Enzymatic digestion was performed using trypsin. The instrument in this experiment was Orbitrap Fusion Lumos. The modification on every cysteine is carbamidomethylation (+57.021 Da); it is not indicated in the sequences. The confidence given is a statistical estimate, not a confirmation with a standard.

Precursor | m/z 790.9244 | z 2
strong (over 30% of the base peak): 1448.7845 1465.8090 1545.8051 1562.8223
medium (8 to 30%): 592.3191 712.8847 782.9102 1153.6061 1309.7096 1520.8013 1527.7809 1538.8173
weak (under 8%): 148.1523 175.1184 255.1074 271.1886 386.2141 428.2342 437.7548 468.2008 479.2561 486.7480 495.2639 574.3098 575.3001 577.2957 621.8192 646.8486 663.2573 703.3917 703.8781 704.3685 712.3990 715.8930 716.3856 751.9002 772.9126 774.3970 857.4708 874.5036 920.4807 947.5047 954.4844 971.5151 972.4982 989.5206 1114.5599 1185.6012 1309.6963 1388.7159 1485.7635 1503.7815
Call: DRRPVHLDQAAFR [secure, 99%]
Mods: none | Precursor mass error: +0.7 ppm | Share of listed intensity explained: 41% | Precursor neutral mass: 1579.834 Da
Fragment ions: 175.1184 (y1), 255.1074 (b2-NH3), 428.2342 (b3), 437.7548 (b7²⁺), 479.2561 (y8²⁺), 486.7480 (b8-NH3²⁺), 495.2639 (b8²⁺), 575.3001 (y5-NH3), 592.3191 (y5), 621.8192 (b11-NH3²⁺), 646.8486 (y11-NH3²⁺), 703.8781 (b12²⁺), 857.4708 (b7-NH3), 874.5036 (b7), 971.5151 (b8-H2O), 972.4982 (b8-NH3), 989.5206 (b8), 1153.6061 (y10), 1309.7096 (y11), 1388.7159 (b12-H2O), 1448.7845 (y12-NH3), 1465.8090 (y12)